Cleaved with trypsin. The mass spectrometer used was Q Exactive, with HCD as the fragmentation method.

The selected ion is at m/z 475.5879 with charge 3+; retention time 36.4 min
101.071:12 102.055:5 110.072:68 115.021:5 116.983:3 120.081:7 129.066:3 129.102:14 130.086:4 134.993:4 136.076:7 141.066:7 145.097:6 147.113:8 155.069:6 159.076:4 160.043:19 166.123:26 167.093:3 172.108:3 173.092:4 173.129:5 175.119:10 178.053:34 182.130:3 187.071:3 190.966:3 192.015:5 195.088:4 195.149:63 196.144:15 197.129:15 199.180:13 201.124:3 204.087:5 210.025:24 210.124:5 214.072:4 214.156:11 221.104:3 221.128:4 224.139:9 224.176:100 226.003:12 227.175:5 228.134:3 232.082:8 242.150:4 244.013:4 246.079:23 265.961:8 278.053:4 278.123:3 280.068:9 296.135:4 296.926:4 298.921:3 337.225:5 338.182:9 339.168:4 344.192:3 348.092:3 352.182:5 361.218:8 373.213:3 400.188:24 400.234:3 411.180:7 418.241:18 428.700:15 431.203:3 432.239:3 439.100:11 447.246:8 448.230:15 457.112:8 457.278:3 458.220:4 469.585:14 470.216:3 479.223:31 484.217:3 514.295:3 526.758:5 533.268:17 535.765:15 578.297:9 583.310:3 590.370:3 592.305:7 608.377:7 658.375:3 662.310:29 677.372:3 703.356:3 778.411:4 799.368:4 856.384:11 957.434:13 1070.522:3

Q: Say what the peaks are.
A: [(175.119, "y1"), (361.218, "y3"), (418.241, "y4"), (533.268, "y5"), (662.310, "y6"), (799.368, "y7"), (400.188, "y7^2"), (856.384, "y8"), (428.700, "y8^2"), (957.434, "y9"), (479.223, "y9^2"), (1070.522, "y10"), (535.765, "y10^2"), (592.305, "y11^2"), (242.150, "b2"), (344.192, "y3-NH3"), (172.108, "y3-H2O^2"), (400.234, "y4-H2O"), (470.216, "y9-H2O^2"), (526.758, "y10-H2O^2"), (224.139, "b2-H2O"), (337.225, "b3-H2O"), (608.377, "b6-H2O"), (101.071, "a1"), (214.156, "a2"), (469.585, "parent-H2O^3"), (278.123, "int(TGH-H2O)"), (296.135, "int(TGH)"), (102.055, "Imm-E"), (110.072, "Imm-H")]

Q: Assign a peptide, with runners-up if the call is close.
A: QLLLTGHEDGSVR
Estimated confidence: 99%